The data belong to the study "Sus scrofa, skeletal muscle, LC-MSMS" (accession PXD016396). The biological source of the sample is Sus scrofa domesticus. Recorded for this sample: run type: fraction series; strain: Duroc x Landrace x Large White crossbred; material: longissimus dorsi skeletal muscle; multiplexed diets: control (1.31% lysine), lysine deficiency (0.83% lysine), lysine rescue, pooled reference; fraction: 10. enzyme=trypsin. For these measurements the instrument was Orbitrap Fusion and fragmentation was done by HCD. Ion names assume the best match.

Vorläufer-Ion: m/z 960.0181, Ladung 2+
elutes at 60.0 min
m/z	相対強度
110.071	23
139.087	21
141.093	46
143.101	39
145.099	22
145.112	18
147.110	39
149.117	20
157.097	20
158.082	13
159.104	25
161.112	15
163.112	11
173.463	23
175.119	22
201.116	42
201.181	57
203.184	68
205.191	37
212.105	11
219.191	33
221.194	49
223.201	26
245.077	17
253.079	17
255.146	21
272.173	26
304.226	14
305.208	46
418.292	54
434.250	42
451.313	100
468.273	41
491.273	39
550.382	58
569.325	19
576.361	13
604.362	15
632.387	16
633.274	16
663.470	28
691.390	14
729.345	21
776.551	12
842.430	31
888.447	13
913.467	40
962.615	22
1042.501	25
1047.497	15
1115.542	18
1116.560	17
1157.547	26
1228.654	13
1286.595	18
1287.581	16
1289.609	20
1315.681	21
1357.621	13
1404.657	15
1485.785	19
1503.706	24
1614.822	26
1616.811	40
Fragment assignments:
| m/z | ion |
|---|---|
| 175.119 | y1 +R |
| 272.173 | y2 +P |
| 888.447 | y8 |
| 1115.542 | y11 +GGI |
| 1228.654 | y12 +L |
| 1315.681 | y13 +S |
| 1485.785 | y15 +GI |
| 434.250 | b1 +[iTRAQ8plex]-E |
| 491.273 | b2 +G |
| 604.362 | b3 +I |
| 691.390 | b4 +S |
| 255.146 | y2-NH3 |
| 576.361 | a3 |
What it could be:
#1 [iTRAQ8plex]-EGISLGGILGQAC[Carbamidomethyl]SPR - 99%
Modifications: an iTRAQ 8-plex tag on the N-terminus and carbamidomethylation on C13
Elemental formula: C74[13C]7H139N24[15N]O26S
Calculated monoisotopic mass: 1918.0249 Da
Matched intensity: 16%
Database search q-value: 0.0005